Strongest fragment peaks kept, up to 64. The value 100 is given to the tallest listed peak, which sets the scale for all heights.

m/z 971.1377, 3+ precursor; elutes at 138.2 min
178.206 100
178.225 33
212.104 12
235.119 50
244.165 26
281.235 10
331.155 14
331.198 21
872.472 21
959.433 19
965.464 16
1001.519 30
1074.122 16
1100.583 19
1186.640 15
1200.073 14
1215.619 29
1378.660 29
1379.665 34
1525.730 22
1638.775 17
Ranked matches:
#1 HPNVFGFC(+57.02)KADLFYDVEALDLESPK [fairly confident]
Error: +0.5 ppm
Bonds covered: 10 of 24
Precursor neutral mass: 2910.391 Da
Matched peaks: 244.17 y2, 331.20 y3, 872.47 y8, 1001.52 y9, 1100.58 y10, 1215.62 y11, 1378.66 y12, 1525.73 y13, 235.12 b2, 959.43 b8, 331.16 b3-H2O, 965.46 precursor-NH3+++, 212.10 PN internal, 1379.67 y12 M+1

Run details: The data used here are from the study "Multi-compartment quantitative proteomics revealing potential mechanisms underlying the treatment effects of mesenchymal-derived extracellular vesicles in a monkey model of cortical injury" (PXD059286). This one is from Macaca mulatta. Experimental condition: material: depleted plasma; health: cortical injury of primary motor cortex; time: 14 days after injury (before second infusion). Proteins were cut into peptides with trypsin. Instrument used: Orbitrap Fusion Lumos. Fragmentation used: HCD.